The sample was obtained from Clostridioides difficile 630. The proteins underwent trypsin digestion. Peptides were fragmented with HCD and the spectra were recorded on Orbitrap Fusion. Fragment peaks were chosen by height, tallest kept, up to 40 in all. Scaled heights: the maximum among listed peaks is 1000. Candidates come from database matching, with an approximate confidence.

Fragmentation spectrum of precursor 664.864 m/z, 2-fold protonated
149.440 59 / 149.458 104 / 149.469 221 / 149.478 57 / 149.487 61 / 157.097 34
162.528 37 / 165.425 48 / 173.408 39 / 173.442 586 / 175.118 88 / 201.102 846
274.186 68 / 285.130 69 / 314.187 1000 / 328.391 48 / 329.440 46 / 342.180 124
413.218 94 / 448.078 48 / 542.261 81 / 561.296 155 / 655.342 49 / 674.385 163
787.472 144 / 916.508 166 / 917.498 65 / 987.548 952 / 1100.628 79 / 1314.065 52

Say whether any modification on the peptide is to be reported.
Yes, it bears acetylation on the N-terminus.

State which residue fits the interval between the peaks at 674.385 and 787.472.
Peak-to-peak difference 113.087; matches leucine or isoleucine (L/I), residue mass 113.084.

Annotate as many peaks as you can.
175.12 → y1 +R
274.19 → y2 +V
561.30 → y5 +GTE
674.39 → y6 +L
787.47 → y7 +L
916.51 → y8 +E
987.55 → y9 +A
1100.63 → y10 +I
342.18 → b2 +(+42.01)-WI
413.22 → b3 +A
542.26 → b4 +E
655.34 → b5 +L
201.10 → a1
314.19 → a2

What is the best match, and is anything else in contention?
(+42.01)-WIAELLGTEVR
Confidence: fairly high

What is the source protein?
D-2-hydroxyacid dehydrogenase (NAD(+)) (ldhA, Q5U922), residues 136 to 146; the same sequence is also encoded elsewhere (other genes: 1).